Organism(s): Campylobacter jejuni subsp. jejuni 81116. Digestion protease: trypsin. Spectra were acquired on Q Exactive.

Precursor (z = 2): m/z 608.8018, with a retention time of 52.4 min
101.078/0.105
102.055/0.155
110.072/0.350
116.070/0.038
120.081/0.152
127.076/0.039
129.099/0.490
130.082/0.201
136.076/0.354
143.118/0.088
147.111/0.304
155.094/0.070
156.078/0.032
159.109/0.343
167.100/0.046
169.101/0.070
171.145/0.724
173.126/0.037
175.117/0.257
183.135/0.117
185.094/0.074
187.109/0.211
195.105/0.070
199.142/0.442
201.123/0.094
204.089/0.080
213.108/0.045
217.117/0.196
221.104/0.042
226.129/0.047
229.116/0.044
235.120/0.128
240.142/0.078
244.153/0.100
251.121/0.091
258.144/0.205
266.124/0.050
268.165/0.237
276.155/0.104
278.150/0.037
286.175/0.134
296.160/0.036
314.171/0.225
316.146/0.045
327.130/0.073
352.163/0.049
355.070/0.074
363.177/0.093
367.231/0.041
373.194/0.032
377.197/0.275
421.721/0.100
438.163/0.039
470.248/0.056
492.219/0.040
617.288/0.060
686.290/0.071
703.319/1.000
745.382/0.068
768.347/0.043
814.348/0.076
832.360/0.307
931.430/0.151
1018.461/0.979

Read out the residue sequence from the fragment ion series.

The neutral mass is 1215.589 Da for the 2+ precursor at m/z 608.8018.

The y series goes from the C-terminus, and its starting value is water plus a proton (19.018):
y1 175.117: +156.099 = R
y3 377.197: +202.080 = a mass that would fit A + M, or T + T
y4 492.219: +115.022 = D
y6 703.319: +211.100 = a mass that would fit N + P
y7 832.360: +129.041 = E
y8 931.430: +99.070 = V
y9 1018.461: +87.031 = S
The last y ion falls 198.14 short of MH+, which corresponds to tentatively V + V

b ions: N-terminus first, starting mass one proton (1.007):
b2 199.142: +198.135 = tentatively V + V
b3 286.175: +87.033 = S

What the steps support is [gap 198.135]SVE[gap 211.100]D[gap 202.080]R; they leave the rest open.

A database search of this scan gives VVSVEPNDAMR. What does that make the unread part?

Gap 198.135 -> VV (198.137)
Gap 211.100 -> PN (211.096)
Gap 202.080 -> AM (202.078)
The whole peptide comes to 1215.592 Da, against 1215.589 measured.

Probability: 99%
Fragment annotation:
175.117 y1
377.197 y3
492.219 y4
703.319 y6
352.163 y6^2+
832.360 y7
931.430 y8
1018.461 y9
199.142 b2
286.175 b3
686.290 y6-NH3
814.348 y7-H2O
268.165 b3-H2O
367.231 b4-H2O
327.130 int(PND)
102.055 immonium E